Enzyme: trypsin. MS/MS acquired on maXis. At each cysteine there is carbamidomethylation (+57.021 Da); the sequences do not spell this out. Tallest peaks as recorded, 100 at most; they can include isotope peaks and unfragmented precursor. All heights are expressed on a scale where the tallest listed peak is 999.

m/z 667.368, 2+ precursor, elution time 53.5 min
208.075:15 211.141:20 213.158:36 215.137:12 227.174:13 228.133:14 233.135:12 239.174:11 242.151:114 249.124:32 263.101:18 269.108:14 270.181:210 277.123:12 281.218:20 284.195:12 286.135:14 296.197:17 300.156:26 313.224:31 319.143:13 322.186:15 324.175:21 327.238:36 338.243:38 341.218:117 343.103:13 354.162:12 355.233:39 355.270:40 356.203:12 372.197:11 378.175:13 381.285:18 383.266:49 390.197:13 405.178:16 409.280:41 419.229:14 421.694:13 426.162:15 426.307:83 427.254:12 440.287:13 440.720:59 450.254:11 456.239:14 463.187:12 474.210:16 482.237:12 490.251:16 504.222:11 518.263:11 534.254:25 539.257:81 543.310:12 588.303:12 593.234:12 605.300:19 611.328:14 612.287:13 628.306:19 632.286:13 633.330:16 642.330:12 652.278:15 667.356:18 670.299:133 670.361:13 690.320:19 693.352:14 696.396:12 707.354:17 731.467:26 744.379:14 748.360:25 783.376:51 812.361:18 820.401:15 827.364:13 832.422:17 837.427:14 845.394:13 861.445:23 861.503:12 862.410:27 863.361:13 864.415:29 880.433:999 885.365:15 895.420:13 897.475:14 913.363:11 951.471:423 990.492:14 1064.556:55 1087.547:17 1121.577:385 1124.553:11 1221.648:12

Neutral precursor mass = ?
A neutral mass of 1332.721 Da follows from (m/z − 1.00728) × 2.

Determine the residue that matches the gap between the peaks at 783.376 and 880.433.
Here the gap is 97.057, a match for proline (P) with its residue mass of 97.053.

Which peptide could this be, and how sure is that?
LVGLAPLMGSYGR, 99%

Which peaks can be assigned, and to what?
m/z 213.158: b_2
m/z 242.151: int. GLA
m/z 270.181: b_3
m/z 341.218: int. VGLA
m/z 355.270: a_4
m/z 378.175: y_3-NH3
m/z 383.266: b_4
m/z 440.720: y_8(2+)
m/z 482.237: y_4
m/z 539.257: y_5
m/z 670.299: y_6
m/z 783.376: y_7
m/z 880.433: y_8
m/z 951.471: y_9
m/z 1064.556: y_10
m/z 1121.577: y_11

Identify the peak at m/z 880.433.
That's y_8 at m/z 880.433, in other words the last 8 residues (PLMGSYGR), charge 1+.

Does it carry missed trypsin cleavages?
None were missed.